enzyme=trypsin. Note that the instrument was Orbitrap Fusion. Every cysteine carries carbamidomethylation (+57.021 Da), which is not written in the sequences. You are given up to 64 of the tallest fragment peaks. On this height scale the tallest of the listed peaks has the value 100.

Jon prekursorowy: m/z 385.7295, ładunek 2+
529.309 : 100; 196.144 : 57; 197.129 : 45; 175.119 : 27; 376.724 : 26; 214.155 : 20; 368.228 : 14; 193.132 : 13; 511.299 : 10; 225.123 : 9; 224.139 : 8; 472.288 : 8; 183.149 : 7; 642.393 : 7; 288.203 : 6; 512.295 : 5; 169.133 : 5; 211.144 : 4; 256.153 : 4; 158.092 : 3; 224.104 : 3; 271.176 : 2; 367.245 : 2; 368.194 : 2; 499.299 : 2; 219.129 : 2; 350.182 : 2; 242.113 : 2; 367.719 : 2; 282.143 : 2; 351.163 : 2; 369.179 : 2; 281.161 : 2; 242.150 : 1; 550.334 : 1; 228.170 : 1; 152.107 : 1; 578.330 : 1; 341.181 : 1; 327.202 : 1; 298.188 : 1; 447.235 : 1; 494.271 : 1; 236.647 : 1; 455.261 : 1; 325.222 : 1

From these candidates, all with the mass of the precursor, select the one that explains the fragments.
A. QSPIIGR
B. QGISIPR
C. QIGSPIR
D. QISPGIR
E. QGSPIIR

C: QIGSPIR. Counting the matched b and y ions gives 2 for A, 4 for B, 7 for C, 5 for D and 3 for E.

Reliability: 99%
Annotation: 529.309 y5, 175.119 y1, 376.724 parent-H2O 2+, 214.155 a2, 368.228 y3-NH3, 511.299 y5-H2O, 225.123 b2-NH3, 224.139 b2-H2O, 472.288 y4, 183.149 int(PI-CO), 642.393 y6, 288.203 y2, 211.144 int(PI), 256.153 y5-H2O 2+, 158.092 y1-NH3, 224.104 int(GSP-H2O), 271.176 a3, 367.245 y3-H2O, 368.194 b4-H2O, 242.113 int(GSP), 282.143 b3-NH3, 369.179 b4-NH3, 281.161 b3-H2O, 242.150 b2, 578.330 b6-H2O, 236.647 y4 2+, 455.261 y4-NH3